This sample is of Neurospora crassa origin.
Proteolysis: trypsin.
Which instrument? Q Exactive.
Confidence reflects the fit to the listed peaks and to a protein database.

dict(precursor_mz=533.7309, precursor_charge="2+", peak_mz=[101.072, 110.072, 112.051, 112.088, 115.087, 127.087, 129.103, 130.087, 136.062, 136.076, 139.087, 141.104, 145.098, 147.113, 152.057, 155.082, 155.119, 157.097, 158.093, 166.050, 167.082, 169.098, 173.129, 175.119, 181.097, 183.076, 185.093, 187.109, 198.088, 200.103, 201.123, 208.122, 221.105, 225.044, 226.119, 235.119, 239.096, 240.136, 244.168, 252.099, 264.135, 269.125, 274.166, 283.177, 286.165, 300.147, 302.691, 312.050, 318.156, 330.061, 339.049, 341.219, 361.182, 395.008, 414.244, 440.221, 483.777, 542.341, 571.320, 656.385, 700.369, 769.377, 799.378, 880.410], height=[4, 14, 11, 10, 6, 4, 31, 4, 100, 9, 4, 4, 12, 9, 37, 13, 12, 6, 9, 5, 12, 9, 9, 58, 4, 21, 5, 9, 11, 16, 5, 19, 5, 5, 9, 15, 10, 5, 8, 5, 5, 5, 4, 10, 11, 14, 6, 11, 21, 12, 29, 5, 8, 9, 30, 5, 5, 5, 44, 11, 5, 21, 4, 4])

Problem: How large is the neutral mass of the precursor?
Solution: The value is 1065.447 Da, the product of (m/z − 1.00728) and 2.

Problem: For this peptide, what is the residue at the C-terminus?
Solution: Arginine [R].

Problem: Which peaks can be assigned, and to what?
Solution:
y1: 175.119
y5: 571.320
y7-98: 769.377
b2-17: 183.076
b2: 200.103
y5^2: 286.165
R-17 immonium: 112.088
y1-17: 158.093
y3: 361.182
b3-98: 269.125
y6: 700.369
Q immonium: 101.072

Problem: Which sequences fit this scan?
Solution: AQS(+79.97)EPLADR (99%)

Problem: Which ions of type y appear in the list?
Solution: y1, y3, y5 and y6.